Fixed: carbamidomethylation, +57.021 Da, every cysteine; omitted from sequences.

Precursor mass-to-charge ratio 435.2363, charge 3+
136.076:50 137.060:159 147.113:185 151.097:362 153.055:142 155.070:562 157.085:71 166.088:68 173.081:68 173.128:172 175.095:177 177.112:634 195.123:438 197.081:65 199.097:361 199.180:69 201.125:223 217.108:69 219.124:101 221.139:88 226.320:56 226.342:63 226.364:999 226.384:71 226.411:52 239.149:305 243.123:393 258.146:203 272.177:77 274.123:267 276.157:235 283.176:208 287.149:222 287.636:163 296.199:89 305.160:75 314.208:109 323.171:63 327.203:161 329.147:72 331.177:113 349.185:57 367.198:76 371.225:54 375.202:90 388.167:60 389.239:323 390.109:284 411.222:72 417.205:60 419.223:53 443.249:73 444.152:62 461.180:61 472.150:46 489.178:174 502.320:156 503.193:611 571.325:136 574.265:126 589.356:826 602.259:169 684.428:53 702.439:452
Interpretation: ICNDVLSLLEK
Confidence in the match: 99%
Other candidates: none
Chemical formula: C56H98N14O19S; Calculated mass: 1302.6853 Da; Backbone bonds with an ion: 9 of 10; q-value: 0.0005; Protein: 14-3-3 protein zeta/delta (YWHAZ, P63104); Protein positions: 93-103; Protein's organism: Homo sapiens; Measured neutral mass: 1302.687 Da; Specificity: one end was not made by the enzyme; Order not shown by the fragments: I1-C2
Peak identities: 147.113 is y1, 195.123 is y3 2+, 258.146 is y2-H2O, 274.123 is b2, 276.157 is y2, 296.199 is internal LSL-H2O, 314.208 is internal LSL, 329.147 is internal NDV, 371.225 is y3-H2O, 388.167 is b3, 389.239 is y3, 390.109 is internal CND, 443.249 is internal SLLE, 489.178 is internal CNDV, 502.320 is y4, 503.193 is b4, 574.265 is a5, 589.356 is y5, 602.259 is b5, 684.428 is y6-H2O, 702.439 is y6

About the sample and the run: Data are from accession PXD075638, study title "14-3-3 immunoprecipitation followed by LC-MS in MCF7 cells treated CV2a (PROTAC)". Organism: Homo sapiens. Conditions of this sample: strain: MCF7; material: cells; extract: pan-14-3-3 immunoprecipitation. Digest: trypsin. The fragmentation method was HCD, and the measurements were made on Orbitrap Exploris 480.